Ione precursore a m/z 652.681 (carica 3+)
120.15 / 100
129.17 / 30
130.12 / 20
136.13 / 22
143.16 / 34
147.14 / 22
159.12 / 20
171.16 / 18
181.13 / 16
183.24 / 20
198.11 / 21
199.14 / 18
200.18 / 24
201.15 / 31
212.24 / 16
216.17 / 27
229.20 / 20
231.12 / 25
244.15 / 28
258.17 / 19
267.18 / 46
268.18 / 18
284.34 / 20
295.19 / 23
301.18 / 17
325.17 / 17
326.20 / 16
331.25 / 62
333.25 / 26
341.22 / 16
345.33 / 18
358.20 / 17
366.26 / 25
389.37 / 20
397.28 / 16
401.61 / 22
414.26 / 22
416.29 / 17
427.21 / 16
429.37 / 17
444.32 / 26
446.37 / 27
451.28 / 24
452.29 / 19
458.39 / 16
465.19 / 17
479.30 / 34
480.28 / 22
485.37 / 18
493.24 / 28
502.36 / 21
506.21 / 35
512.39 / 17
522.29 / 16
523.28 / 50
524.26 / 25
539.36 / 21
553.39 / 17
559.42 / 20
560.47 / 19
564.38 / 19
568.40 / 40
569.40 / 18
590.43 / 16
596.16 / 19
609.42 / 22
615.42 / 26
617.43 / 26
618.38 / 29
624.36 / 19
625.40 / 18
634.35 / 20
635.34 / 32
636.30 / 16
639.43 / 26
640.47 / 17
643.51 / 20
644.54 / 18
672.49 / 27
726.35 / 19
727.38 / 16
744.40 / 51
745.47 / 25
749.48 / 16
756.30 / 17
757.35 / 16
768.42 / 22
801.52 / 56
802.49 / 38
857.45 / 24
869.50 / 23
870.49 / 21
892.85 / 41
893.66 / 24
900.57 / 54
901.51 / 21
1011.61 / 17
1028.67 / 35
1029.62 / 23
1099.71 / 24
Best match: SQDIGQDLAQVELLIE(+57.02)K
Certainty: 0.50
Other contenders: SQDIGQDLAQVE(+57.02)LLIEK (confidence 0.40)
The peaks do not settle the modification site.
Matched peaks for the leading candidate: 129.17 y1-H2O, 147.14 y1, 198.11 b2-H2O, 216.17 b2, 331.25 b3, 333.25 y2, 416.29 a4, 427.21 b4-NH3, 429.37 b8++ or y3-NH3, 444.32 b4, 446.37 y3, 559.42 y4, 672.49 y5, 726.35 b7-H2O, 744.40 b7, 745.47 b7 13C, 801.52 y6, 857.45 b8, 900.57 y7, 901.51 y7 13C, 1028.67 y8, 1029.62 y8 13C, 1099.71 y9

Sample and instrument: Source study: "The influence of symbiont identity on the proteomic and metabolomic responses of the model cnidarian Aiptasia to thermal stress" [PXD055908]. Taxon: Exaiptasia diaphana. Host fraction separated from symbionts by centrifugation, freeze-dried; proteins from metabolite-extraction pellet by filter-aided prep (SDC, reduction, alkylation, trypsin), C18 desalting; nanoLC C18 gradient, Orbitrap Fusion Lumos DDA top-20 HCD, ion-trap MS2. The proteins had been digested by trypsin. Instrument = Orbitrap Fusion Lumos; fragmentation = HCD. Low-resolution MS/MS; allow 0.5 m/z on fragment masses.